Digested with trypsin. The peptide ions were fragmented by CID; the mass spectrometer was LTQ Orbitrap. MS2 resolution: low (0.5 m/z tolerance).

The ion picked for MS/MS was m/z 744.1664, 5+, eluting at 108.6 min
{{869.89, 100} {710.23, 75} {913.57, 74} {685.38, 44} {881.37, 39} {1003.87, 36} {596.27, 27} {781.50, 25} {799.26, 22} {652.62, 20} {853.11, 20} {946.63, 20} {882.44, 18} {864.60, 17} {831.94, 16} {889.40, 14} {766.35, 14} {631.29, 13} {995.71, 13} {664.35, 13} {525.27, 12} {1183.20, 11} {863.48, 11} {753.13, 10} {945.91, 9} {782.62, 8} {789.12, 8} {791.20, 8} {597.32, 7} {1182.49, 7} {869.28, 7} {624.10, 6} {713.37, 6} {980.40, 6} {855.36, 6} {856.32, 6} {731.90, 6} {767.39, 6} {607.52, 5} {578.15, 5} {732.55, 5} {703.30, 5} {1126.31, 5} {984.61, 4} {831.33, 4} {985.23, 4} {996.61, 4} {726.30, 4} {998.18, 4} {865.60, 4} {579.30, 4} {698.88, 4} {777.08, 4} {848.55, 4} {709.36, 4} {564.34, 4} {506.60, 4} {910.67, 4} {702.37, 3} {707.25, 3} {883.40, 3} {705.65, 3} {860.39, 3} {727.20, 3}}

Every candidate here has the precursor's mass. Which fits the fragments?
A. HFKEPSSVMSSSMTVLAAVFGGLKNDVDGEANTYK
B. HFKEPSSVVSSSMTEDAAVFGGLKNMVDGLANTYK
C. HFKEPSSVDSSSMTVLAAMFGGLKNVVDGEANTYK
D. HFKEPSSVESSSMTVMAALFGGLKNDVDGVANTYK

It is B, HFKEPSSVVSSSMTEDAAVFGGLKNMVDGLANTYK.

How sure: almost certain
Fragment ions:
y4 525.27
y5 596.27
y7 766.35
y8 881.37
y9 980.40
y15 2+ 791.20
y16 2+ 864.60
b6 726.30
b14 2+ 753.13
b18 2+ 945.91
b18 3+ 631.29
b19 2+ 995.71
b23 2+ 1182.49
b29 3+ 1003.87
y17 2+ or b26 3+ 913.57
y5 13C 597.32
y7 13C 767.39
y8 13C 882.44